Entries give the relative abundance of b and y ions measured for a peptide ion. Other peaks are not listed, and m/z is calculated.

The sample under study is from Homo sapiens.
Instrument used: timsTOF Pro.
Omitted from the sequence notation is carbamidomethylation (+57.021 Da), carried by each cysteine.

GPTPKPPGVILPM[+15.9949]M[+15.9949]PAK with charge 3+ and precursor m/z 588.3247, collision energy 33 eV
289.668;100 (b6²⁺),315.203;39 (y3),353.667;52 (y6²⁺),410.209;98 (y7²⁺),462.238;33 (y4)
481.277;54 (b5),577.850;50 (b12²⁺),578.330;86 (b6),609.273;38 (y5),706.326;78 (y6)
732.404;67 (b8),754.422;70 (y14²⁺),819.410;55 (y7),831.472;70 (b9),932.494;21 (y8)
944.556;41 (b10),1057.641;26 (b11)

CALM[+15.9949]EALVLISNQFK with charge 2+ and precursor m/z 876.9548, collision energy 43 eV
232.075;41 (b2),345.159;35 (b3),492.194;65 (b4),536.283;11 (y4),621.237;100 (b5)
623.315;79 (y5),692.274;58 (b6),736.399;91 (y6),805.358;51 (b7),849.483;58 (y7)
904.427;92 (b8),948.551;38 (y8),1132.672;26 (y10),1261.715;40 (y11)

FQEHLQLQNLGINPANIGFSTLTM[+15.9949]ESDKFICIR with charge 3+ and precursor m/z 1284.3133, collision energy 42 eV
542.236;27 (b4),561.318;52 (y4),708.386;43 (y5),783.378;71 (b6),836.481;100 (y6)
896.462;37 (b7),1158.572;81 (y20²⁺),1251.648;35 (b10)

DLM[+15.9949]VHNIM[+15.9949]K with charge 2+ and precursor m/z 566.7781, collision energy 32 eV
229.118;100 (b2),294.148;10 (y2),376.154;57 (b3),407.232;31 (y3),475.222;32 (b4)
521.275;55 (y4),612.281;51 (b5),658.334;69 (y5),726.324;57 (b6),757.403;73 (y6)
839.408;47 (b7),904.438;36 (y7),986.443;21 (b8)

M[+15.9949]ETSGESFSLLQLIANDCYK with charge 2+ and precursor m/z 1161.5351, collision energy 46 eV
277.085;50 (b2),378.133;85 (b3),465.165;12 (b4),470.207;71 (y3),585.234;48 (y4)
651.229;83 (b6),699.277;47 (y5),738.261;41 (b7),770.314;61 (y6),883.398;49 (y7)
885.329;27 (b8),972.362;39 (b9),996.482;79 (y8),1085.446;54 (b10),1124.541;12 (y9)
1198.530;48 (b11),1237.625;40 (y10),1437.741;49 (y12),1439.672;10 (b13),1552.756;100 (b14)

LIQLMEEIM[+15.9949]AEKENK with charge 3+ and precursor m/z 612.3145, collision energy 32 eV
227.175;56 (b2),355.234;100 (b3),390.198;64 (y3),433.208;79 (y7²⁺),468.318;45 (b4)
489.750;91 (y8²⁺),518.293;45 (y4),554.271;93 (y9²⁺),599.359;47 (b5),618.792;89 (y10²⁺)
647.336;47 (y5),684.313;72 (y11²⁺),718.373;72 (y6),740.855;66 (y12²⁺),787.894;11 (b13²⁺)
804.884;77 (y13²⁺),857.444;20 (b7),861.426;61 (y14²⁺),865.408;84 (y7),978.492;39 (y8)
1236.578;64 (y10),1367.618;74 (y11)

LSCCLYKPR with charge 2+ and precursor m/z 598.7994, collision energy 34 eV
272.172;18 (y2),361.154;9 (b3),400.267;62 (y3),521.185;18 (b4),563.330;100 (y4)
634.269;7 (b5),676.414;62 (y5),836.445;37 (y6),925.427;5 (b7),996.475;31 (y7)
1083.507;8 (y8)

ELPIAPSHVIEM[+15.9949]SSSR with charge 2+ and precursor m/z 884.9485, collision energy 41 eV
243.134;100 (b2),340.187;88 (b3),436.215;69 (y4),453.271;77 (b4),524.308;91 (b5)
712.293;47 (y6),825.377;35 (y7),845.452;62 (b8),924.445;13 (y8),944.520;56 (b9)
1245.589;71 (y11),1526.763;70 (y14)